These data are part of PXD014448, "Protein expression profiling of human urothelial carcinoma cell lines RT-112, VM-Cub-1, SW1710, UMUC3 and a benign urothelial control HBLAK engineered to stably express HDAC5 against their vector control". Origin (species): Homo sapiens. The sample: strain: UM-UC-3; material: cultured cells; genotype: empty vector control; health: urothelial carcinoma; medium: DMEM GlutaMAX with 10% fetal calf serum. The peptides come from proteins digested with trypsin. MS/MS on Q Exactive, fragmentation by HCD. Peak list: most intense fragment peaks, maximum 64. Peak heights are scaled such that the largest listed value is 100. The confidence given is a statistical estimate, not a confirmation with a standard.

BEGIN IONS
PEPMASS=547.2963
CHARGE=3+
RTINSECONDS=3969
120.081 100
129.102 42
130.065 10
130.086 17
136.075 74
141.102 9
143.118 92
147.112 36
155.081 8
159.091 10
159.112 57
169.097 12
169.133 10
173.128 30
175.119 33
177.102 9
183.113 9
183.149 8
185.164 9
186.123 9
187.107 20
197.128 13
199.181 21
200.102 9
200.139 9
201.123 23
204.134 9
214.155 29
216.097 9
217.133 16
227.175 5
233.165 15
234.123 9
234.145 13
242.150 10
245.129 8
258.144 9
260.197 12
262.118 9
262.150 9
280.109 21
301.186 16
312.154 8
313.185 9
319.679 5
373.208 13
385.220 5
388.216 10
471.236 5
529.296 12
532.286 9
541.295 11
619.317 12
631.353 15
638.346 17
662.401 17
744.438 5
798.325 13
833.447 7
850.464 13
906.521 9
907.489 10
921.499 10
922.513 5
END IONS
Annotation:
147.112,y1+ +K
373.208,y3+ +PE
187.107,y3++
541.295,y5+ +PA
638.346,y6+ +P
319.679,y6++
471.236,b3+ +[Carbamidomethyl]-YLH
129.102,y1-H2O+
130.086,y1-NH3+
258.144,y2-H2O+
262.150,y5-H2O++
136.075,immonium Y
Candidates:
#1 [Carbamidomethyl]-YLHVGYIVPPAPEK [35%]